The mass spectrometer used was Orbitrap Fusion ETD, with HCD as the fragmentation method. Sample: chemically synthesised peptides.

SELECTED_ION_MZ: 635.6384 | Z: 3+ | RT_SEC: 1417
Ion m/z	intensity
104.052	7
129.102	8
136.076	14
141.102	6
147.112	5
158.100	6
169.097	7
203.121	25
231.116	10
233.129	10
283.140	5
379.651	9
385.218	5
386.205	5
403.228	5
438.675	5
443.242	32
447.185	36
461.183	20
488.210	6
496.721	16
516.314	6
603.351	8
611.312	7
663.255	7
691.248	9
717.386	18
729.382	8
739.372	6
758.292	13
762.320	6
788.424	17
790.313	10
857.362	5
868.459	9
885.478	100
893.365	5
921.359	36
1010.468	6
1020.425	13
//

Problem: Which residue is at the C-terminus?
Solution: Lysine, K.

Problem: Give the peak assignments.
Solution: 104.052 imm(M) | 129.102 y1-H2O | 136.076 imm(Y) | 141.102 PA-CO internal | 147.112 y1 | 169.097 PA internal | 203.121 a2 | 231.116 b2 | 283.140 PAN internal | 379.651 b6^2+ | 385.218 y3-H2O | 386.205 y3-NH3 | 403.228 y3 | 443.242 y8^2+ | 461.183 b7^2+ | 516.314 y4 | 603.351 y5 | 611.312 PANSLQ internal | 717.386 y6 | 758.292 b6 | 788.424 y7 | 857.362 b7-CH4SO | 885.478 y8 | 893.365 a7 | 921.359 b7 | 1020.425 b8

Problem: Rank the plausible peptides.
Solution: MVEM(+15.99)HNYVPANSLQQK (0.85); M(+15.99)VEMHNYVPANSLQQK (0.10)

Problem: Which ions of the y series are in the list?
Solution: y1, y3, y4, y5, y6, y7 and y8.

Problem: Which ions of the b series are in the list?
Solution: b2, b6, b7 and b8.